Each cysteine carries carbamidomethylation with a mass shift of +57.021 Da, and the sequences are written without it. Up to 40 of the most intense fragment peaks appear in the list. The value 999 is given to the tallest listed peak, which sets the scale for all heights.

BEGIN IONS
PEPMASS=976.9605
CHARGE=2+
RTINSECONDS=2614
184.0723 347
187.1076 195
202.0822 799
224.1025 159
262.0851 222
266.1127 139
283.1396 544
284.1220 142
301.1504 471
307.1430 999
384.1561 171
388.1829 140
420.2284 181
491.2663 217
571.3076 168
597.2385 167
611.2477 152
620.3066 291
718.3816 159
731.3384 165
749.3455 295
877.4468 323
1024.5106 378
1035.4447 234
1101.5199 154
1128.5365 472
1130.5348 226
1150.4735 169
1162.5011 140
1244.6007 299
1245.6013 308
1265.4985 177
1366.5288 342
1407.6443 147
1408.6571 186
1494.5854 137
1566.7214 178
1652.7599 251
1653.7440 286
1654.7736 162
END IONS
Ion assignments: 307.1430 = y2+ +CK | 420.2284 = y3+ +L | 491.2663 = y4+ +A | 620.3066 = y5+ +E | 749.3455 = y6+ +E | 877.4468 = y7+ +K | 1024.5106 = y8+ +F | 1244.6007 = y10+ +GY | 1407.6443 = y11+ +Y | 1652.7599 = y14+ +SGT | 202.0822 = b2+ +NS | 301.1504 = b3+ +V | 388.1829 = b4+ +S | 731.3384 = y6-H2O+ | 184.0723 = b2-H2O+ | 283.1396 = b3-H2O+ | 284.1220 = b3-NH3+ | 187.1076 = int(SV) | 384.1561 = int(YGY) | 1245.6013 = y10+ 13C | 1408.6571 = y11+ 13C
Call: NSVSGTYGYFKEEALCK
Match probability: 0.99
Competing matches: none close
Molecular formula: C86H129N21O29S; Explained intensity: 64%; Bonds covered: 12 of 16; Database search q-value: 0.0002; Measured neutral mass: 1951.906 Da

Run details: The digestion used trypsin. Instrument: Q Exactive, HCD.